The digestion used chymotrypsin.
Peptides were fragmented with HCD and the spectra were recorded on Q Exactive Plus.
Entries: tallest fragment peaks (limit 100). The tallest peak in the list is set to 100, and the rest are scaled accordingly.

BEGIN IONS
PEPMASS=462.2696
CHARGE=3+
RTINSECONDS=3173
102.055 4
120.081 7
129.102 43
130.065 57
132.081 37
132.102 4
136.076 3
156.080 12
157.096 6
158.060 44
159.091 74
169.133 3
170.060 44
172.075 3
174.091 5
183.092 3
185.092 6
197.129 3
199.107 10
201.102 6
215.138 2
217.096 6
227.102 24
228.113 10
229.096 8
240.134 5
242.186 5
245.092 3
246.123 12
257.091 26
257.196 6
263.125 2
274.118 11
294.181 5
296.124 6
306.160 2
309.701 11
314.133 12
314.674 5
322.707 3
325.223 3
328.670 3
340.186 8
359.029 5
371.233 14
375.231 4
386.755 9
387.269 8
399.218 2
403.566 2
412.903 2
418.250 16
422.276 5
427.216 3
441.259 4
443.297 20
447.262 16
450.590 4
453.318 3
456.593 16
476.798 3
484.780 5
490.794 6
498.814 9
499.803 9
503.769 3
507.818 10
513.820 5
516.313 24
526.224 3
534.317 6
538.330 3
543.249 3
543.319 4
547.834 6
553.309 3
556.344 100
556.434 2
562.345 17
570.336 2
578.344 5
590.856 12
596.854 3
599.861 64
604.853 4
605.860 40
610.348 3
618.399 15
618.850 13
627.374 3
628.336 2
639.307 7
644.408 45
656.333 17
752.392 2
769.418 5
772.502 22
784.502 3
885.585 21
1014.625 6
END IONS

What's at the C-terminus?
Leucine or isoleucine, L/I.

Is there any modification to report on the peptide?
No, nothing to report.

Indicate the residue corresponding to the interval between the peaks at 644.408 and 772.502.
Observed difference: 128.094. Matching residue: lysine (K). Residue mass: 128.095.

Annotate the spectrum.
Imm-E (102.055); y1 (132.102); SP-CO internal (157.096); Imm-W (159.091); SP internal (185.092); PE-CO internal (199.107); PE internal (227.102); LK internal (242.186); a2 (246.123); KK internal (257.196); b2 (274.118); SPE-H2O internal (296.124); SPE internal (314.133); y5²⁺ (322.707); PEL internal (340.186); y9³⁺ (371.233); y6²⁺ (386.755); y3 (387.269); SPEL internal (427.216); y7²⁺ (443.297); precursor-NH3³⁺ (456.593); y8-H2O²⁺ (498.814); y8²⁺ (507.818); y4 (516.313); y9-NH3²⁺ (547.834); y9²⁺ (556.344); y10-H2O²⁺ (590.856); y10²⁺ (599.861); y5 (644.408); y6 (772.502); y7 (885.585); y8 (1014.625)

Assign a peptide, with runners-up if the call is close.
WSPELKKERVL (99%)
Likely co-fragmented peptide: QERELLPVKKF/3 at m/z 462.94, with y2 (294.181); y3 (422.276); b4 (543.249); y5 (618.399); b5 (656.333); b6 (769.418)